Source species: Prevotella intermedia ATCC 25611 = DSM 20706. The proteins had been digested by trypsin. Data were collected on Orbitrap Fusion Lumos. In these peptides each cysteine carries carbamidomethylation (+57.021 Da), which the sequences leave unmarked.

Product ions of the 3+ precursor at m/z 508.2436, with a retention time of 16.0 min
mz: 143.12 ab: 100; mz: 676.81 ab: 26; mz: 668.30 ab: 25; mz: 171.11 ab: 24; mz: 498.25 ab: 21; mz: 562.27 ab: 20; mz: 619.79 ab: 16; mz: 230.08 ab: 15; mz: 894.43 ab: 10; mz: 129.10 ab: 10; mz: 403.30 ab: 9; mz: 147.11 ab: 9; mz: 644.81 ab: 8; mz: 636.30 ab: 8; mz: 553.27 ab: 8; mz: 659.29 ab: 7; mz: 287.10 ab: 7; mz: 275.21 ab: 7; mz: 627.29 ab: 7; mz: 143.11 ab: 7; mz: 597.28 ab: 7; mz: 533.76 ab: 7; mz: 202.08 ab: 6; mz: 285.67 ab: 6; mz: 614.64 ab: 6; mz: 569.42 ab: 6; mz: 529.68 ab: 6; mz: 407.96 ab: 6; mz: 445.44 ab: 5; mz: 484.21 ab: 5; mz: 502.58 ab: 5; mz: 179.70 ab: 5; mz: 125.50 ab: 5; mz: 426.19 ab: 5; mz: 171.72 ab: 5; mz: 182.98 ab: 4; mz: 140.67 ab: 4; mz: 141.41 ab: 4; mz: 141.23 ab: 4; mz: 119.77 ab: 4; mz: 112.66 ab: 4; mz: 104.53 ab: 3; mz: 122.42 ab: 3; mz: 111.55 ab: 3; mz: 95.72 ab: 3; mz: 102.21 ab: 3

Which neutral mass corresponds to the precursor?
(m/z − 1.00728) × 3 = 1521.709 Da.

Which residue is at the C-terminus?
Lysine (K).

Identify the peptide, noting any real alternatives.
GLNDGATNM(ox)DDKKK (confidence 99%)

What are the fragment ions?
{"129.10": "y1-H2O", "143.12": "a2", "147.11": "y1", "171.11": "b2", "202.08": "int ND-CO", "230.08": "int ND", "275.21": "y2", "287.10": "int NDG", "403.30": "y3", "498.25": "y8^2", "533.76": "y9^2", "553.27": "y10-H2O^2", "562.27": "y10^2", "619.79": "y11^2", "644.81": "y12-CH4SO^2", "668.30": "y12-NH3^2", "676.81": "y12^2", "894.43": "y7"}

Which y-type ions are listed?
y1, y2, y3, y7, y8, y9, y10, y11 and y12.

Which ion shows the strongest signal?
At m/z 143.12 the ion is a2, which denotes the first 2 residues (GL), charge 1+, minus CO.